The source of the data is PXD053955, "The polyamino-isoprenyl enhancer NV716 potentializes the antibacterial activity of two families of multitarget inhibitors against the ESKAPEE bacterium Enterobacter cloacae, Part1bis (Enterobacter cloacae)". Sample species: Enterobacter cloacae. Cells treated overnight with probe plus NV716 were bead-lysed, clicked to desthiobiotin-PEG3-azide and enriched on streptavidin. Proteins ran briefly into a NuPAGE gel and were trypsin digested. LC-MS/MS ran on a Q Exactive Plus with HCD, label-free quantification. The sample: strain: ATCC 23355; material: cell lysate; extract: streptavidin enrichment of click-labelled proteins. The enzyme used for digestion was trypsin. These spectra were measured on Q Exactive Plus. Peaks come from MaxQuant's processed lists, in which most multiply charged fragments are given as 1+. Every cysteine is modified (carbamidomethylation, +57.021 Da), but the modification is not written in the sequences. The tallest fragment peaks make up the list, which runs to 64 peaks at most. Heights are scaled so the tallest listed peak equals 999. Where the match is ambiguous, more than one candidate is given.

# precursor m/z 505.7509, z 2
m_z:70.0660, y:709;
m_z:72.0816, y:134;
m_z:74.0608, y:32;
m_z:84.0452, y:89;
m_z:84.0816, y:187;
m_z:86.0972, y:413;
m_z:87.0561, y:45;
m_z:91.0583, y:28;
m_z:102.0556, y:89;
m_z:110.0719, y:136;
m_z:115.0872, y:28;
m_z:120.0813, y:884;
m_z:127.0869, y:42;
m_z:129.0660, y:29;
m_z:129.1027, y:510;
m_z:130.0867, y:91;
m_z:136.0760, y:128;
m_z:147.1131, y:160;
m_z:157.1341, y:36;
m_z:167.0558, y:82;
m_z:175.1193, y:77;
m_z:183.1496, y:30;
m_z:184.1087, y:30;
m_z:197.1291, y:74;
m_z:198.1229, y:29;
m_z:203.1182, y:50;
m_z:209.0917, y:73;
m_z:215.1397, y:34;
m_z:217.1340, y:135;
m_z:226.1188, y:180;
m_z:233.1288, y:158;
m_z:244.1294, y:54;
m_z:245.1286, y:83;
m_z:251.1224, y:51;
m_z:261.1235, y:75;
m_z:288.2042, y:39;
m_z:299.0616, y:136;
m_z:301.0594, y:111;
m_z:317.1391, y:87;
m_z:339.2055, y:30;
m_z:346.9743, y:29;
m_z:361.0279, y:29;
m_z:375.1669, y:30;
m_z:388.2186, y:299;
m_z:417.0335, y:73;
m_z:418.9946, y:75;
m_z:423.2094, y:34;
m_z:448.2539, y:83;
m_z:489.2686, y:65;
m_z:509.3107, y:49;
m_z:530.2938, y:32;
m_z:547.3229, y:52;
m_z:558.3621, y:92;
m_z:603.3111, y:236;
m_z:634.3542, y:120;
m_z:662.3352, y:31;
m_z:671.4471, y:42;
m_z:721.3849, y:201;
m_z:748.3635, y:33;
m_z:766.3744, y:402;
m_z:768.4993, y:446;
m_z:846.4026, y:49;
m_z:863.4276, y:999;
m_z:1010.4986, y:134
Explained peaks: imm P at 70.07, imm T at 74.06, imm K-NH3 at 84.08, imm N at 87.06, imm F at 120.08, y1-H2O+ at 129.10, y1-NH3+ at 130.09, imm Y at 136.08, y1+ at 147.11, a2+ at 217.13, internal PY-CO at 233.13, b2+ at 245.13, internal PY at 261.12, internal PYN at 375.17, y4+ at 388.22, y8-H2O++ at 423.21, y5+ at 489.27, y6+ at 603.31, y7-H2O+ at 748.36, y7+ at 766.37, y8-NH3+ at 846.40, y8+ at 863.43, precursor+ at 1010.50
Sequence: FPYNTPGSK
Reliability: 0.99
Alternative assignments: none
PTMs: none
Mass error: +0.3 ppm
Bonds covered: 6 of 8